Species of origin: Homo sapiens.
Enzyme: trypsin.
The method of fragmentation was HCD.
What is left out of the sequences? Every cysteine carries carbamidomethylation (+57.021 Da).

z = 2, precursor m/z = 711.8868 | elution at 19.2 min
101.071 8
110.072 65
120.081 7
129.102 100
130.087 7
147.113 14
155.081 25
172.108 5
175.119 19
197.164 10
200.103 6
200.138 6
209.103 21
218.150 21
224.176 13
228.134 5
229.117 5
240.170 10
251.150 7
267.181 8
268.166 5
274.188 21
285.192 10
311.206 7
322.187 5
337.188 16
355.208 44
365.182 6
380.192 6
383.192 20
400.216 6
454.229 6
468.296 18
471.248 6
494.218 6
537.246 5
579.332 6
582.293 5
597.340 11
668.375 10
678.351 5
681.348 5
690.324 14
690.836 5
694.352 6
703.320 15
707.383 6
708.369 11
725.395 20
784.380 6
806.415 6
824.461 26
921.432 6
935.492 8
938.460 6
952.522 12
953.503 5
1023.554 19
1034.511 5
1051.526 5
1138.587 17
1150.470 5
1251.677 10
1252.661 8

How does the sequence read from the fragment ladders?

Given a precursor m/z of 711.8868 and a charge of 2+, the neutral mass equals 1421.759 Da.

In the y series, reading runs from the C-terminus and begins at water plus a proton (19.018):
y1 147.113: +128.095 = K
y2 218.150: +71.037 = A
y3 355.208: +137.058 = H
y4 468.296: +113.088 = L/I
y5 597.340: +129.044 = E
y6 725.395: +128.055 = Q
y7 824.461: +99.066 = V
y8 952.522: +128.061 = Q
y9 1023.554: +71.032 = A
y10 1138.587: +115.033 = D
y11 1251.677: +113.090 = L/I
Last y ion to MH+: 171.09 = K with the terminal +43.01

b ions in order from the N-terminus, measured from a proton (1.007):
b1 172.108: +171.101 = K with the terminal +43.01
b2 285.192: +113.084 = L/I
b3 400.216: +115.024 = D
b4 471.248: +71.032 = A

The peptide that matches is (+43.01)-KLDAQVQELHAK, with a calculated mass of 1421.763 Da. The masses do not tell L from I, so that choice is not read from the ladders.

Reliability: 0.99
Explained peaks: 147.113 is y1; 218.150 is y2; 355.208 is y3; 468.296 is y4; 597.340 is y5; 725.395 is y6; 824.461 is y7; 952.522 is y8; 1023.554 is y9; 1138.587 is y10; 1251.677 is y11; 172.108 is b1; 285.192 is b2; 400.216 is b3; 471.248 is b4; 129.102 is y1-18; 130.087 is y1-17; 200.138 is y2-18; 579.332 is y5-18; 707.383 is y6-18; 708.369 is y6-17; 935.492 is y8-17; 267.181 is b2-18; 268.166 is b2-17; 383.192 is b3-17; 454.229 is b4-17; 582.293 is b5-17; 681.348 is b6-17; 938.460 is b8-17; 1051.526 is b9-17; 200.103 is internal-AQ; 209.103 is internal-HA; 228.134 is internal-QV; 229.117 is internal-LD; 251.150 is internal-LH; 322.187 is internal-LHA; 380.192 is internal-ELH; 101.071 is imm. Q; 110.072 is imm. H